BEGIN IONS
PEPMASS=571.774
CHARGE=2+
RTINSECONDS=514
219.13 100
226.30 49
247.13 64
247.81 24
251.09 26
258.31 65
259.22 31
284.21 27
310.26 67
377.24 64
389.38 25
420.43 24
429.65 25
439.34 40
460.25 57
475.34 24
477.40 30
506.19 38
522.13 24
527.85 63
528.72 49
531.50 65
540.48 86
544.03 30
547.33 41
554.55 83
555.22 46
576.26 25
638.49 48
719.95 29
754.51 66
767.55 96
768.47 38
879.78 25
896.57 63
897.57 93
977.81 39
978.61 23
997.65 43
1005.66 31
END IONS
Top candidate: M[+15.9949]VQ[+0.9840]EAEKYK
Match probability: 95%
Competing matches: -
Mods: oxidation on M1 and deamidation on Q3; Monoisotopic mass: 1141.5325 Da; Matched intensity: 31%; Precursor neutral mass: 1141.533 Da; Order not fixed by the main ion series: M1-V2, E6-K7, Y8-K9
Peak assignments: 219.13 a2 | 247.13 b2 | 284.21 y4++ | 310.26 y2 | 420.43 y3-H2O | 477.40 a4 | 576.26 b5 | 638.49 y5 | 767.55 y6 | 768.47 y6 iso1 | 896.57 y7

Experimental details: For digestion, trypsin was used. Data acquired on LTQ Orbitrap Elite. Fragments were measured at unit resolution, so match them within 0.5 m/z.